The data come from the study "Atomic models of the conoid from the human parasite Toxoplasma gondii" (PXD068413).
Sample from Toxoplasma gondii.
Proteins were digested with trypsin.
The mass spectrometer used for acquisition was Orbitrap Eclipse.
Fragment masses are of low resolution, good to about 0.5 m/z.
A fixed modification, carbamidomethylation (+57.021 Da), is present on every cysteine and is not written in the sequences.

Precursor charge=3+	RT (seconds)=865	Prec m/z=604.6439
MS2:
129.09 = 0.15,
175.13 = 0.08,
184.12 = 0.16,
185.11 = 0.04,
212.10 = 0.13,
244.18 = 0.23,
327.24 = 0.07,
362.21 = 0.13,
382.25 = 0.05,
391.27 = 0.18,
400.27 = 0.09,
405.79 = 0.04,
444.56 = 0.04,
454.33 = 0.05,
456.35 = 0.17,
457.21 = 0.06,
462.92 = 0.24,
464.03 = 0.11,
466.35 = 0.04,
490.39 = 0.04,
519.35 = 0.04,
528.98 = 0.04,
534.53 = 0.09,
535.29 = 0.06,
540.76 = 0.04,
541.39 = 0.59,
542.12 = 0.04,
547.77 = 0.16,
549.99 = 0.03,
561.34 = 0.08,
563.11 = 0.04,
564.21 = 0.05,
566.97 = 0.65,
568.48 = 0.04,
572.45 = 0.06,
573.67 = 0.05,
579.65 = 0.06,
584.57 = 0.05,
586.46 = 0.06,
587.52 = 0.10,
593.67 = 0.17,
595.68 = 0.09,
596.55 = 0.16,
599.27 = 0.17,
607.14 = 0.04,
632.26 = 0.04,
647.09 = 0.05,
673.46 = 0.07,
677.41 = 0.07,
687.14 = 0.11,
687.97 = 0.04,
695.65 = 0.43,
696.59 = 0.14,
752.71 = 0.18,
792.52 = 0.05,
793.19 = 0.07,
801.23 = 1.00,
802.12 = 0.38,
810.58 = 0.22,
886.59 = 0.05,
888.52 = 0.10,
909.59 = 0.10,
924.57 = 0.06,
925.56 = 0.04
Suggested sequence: NPPNPPRDPNEKPPSR (0.99)
Chemical formula: C77H122N26O25; Bond coverage: 9 of 15; Protein: Transmembrane protein (TGME49_200310, A0A125YGK0); Species: Toxoplasma gondii; Measured neutral mass: 1810.910 Da
What each peak is:
175.13	y(1)
184.12	a(2)
212.10	b(2)
244.18	y(2)-H2O
456.35	y(4)
457.21	y(4)+i
462.92	y(8)²⁺
534.53	y(14)³⁺
541.39	b(10)-H2O²⁺
566.97	y(15)³⁺
584.57	y(5)
647.09	y(11)²⁺
695.65	y(12)²⁺
752.71	y(13)²⁺
801.23	y(14)²⁺
810.58	b(15)-H2O²⁺ or y(7)-NH3
888.52	b(8)
924.57	y(8)